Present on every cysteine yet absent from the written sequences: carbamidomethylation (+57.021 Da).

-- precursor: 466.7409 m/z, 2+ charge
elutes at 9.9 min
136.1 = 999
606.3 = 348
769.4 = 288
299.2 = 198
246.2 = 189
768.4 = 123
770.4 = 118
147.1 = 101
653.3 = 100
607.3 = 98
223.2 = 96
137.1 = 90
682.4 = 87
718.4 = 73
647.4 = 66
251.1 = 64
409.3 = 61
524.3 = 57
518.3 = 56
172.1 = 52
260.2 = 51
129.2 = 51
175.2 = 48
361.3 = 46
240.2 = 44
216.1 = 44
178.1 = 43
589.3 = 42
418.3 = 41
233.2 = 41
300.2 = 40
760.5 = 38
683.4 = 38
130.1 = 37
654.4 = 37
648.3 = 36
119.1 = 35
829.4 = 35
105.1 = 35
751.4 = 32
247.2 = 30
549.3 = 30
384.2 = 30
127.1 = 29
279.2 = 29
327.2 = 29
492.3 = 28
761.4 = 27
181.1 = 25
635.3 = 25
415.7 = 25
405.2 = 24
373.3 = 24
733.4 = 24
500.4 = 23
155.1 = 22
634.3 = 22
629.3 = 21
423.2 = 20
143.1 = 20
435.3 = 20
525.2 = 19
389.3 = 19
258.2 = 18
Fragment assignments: 147.1 = y(1) +K; 260.2 = y(2) +I; 361.3 = y(3) +T; 524.3 = y(4) +Y; 682.4 = y(6) +GT; 769.4 = y(7) +S; 251.1 = b(2) +YS; 409.3 = b(4) +GT; 129.2 = y(1)-H2O; 751.4 = y(7)-H2O; 233.2 = b(2)-H2O; 768.4 = b(7)-H2O; 223.2 = a(2); 525.2 = y(4) M+1; 683.4 = y(6) M+1; 770.4 = y(7) M+1
Suggested sequence: YSGTYTIK (0.99)
Mods: none
Mass error: +2.3 ppm
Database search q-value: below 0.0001
Source protein: PEFG-CTERM sorting domain-containing protein (Nmar_0343, A9A455)
Location: 123-130
Observed mass: 931.467 Da
Order not shown by the fragments: G3-T4

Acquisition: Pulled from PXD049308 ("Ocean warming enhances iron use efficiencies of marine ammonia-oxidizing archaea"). Organism of origin: Nitrosopumilus maritimus SCM1. Recorded for this sample: strain: SCM1; material: whole cells; medium: trace metal clean medium with 1 mM ammonia. Proteolytic enzyme: trypsin. Data were collected on Orbitrap Fusion. Low-resolution MS/MS; allow 0.5 m/z on fragment masses.